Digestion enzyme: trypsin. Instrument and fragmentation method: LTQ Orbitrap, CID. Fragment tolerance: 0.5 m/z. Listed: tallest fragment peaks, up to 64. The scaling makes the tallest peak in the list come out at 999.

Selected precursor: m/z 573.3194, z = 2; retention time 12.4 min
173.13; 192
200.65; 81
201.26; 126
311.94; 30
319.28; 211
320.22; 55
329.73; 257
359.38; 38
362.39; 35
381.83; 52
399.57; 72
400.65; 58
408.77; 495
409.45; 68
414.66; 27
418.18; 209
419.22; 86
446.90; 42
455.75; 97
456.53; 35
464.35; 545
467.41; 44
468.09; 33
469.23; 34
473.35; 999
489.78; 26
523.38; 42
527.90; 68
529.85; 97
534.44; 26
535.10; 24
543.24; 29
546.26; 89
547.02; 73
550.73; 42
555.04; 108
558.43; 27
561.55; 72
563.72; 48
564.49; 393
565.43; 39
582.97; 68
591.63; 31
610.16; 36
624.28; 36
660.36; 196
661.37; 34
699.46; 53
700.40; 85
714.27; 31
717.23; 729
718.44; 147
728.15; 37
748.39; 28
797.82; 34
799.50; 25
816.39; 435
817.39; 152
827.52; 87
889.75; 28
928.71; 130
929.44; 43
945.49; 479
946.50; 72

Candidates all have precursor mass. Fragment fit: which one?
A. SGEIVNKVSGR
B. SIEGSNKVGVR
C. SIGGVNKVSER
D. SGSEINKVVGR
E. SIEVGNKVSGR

Option E, SIEVGNKVSGR.

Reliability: almost certain, 99%
Marked peaks: a2 at 173.13 | b2 at 201.26 | y3 at 319.28 | y8++ at 408.77 | y4 at 418.18 | y9-H2O++ at 464.35 | b5-H2O at 468.09 | y9++ at 473.35 | y10++ at 529.85 | y5 at 546.26 | precursor-H2O++ at 564.49 | y6 at 660.36 | y6 isotope at 661.37 | y7-H2O at 699.46 | y7-NH3 or a7 at 700.40 | y7 at 717.23 | y8 at 816.39 | y8 isotope at 817.39 | b8 at 827.52 | y9 at 945.49 | y9 isotope at 946.50